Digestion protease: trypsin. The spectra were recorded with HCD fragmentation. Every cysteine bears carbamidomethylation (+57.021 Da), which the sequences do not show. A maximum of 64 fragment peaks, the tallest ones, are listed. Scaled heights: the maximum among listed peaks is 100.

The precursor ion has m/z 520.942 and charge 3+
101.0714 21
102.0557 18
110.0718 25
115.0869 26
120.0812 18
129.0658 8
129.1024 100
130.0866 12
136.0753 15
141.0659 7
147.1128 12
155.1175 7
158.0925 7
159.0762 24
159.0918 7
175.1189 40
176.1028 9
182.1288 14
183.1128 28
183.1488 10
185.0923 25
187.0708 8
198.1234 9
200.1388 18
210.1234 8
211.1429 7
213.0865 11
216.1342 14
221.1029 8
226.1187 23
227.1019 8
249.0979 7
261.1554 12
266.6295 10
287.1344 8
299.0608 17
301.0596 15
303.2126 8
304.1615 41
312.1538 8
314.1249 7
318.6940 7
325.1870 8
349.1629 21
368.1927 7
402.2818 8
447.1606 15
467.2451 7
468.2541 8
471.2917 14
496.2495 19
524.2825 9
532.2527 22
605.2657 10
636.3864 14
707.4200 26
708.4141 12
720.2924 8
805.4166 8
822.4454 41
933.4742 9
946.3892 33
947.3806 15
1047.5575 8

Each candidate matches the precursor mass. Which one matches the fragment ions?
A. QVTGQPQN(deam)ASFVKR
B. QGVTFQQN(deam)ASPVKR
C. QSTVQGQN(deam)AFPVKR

QVTGQPQN(deam)ASFVKR, candidate A.

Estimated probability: 99%
Peak assignments:
175.12: y1 +R
303.21: y2 +K
402.28: y3 +V
636.39: y5 +SF
318.69: y5²⁺
707.42: y6 +A
822.45: y7 +N(deam)
1047.56: y9 +PQ
524.28: y9²⁺
158.09: y1-NH3
805.42: y7-NH3
933.47: y8-NH3
467.25: y8-NH3²⁺
210.12: b2-H2O
312.15: b3-NH3
368.19: b4-H2O
496.25: b5-H2O
101.07: a1
200.14: a2
287.13: int(TGQ)
120.08: Imm-F